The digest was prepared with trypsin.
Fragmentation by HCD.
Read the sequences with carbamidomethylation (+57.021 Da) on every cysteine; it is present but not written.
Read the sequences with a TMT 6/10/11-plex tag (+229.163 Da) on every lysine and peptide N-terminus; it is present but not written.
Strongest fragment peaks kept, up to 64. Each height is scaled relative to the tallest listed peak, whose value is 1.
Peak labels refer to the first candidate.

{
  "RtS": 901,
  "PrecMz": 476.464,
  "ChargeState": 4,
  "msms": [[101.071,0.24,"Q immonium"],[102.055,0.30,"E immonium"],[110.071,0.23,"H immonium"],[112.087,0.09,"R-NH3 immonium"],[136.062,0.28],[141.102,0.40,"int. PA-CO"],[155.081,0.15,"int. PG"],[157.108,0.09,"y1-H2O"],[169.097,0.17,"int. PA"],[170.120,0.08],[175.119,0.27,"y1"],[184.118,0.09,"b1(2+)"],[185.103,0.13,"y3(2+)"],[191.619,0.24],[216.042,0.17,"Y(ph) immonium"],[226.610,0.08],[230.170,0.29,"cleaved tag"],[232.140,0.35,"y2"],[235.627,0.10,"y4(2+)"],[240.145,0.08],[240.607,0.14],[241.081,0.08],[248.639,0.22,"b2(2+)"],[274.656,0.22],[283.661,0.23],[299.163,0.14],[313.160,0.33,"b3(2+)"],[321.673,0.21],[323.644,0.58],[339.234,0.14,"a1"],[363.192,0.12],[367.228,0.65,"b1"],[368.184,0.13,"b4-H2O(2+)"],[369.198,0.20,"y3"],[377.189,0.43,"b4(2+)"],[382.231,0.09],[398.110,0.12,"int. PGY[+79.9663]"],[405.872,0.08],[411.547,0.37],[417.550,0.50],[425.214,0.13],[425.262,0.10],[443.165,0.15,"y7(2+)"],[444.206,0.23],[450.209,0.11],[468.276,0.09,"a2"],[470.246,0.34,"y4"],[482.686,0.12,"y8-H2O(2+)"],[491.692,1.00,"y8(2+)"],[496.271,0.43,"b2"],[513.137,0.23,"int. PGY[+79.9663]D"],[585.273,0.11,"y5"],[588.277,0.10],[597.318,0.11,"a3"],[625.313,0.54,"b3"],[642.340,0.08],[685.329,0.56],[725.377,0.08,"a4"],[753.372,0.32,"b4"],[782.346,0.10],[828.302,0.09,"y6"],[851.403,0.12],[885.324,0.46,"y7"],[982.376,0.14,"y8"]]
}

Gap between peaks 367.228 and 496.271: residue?
Difference 129.043, in line with glutamate (E) (residue mass 129.043).

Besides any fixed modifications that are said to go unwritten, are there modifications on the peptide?
Affirmative: phosphorylation on Y9.

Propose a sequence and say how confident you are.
{"HEEQPAPGY[+79.9663]DTHGR": 0.99}

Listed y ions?
y1, y2, y3, y4, y5, y6, y7 and y8.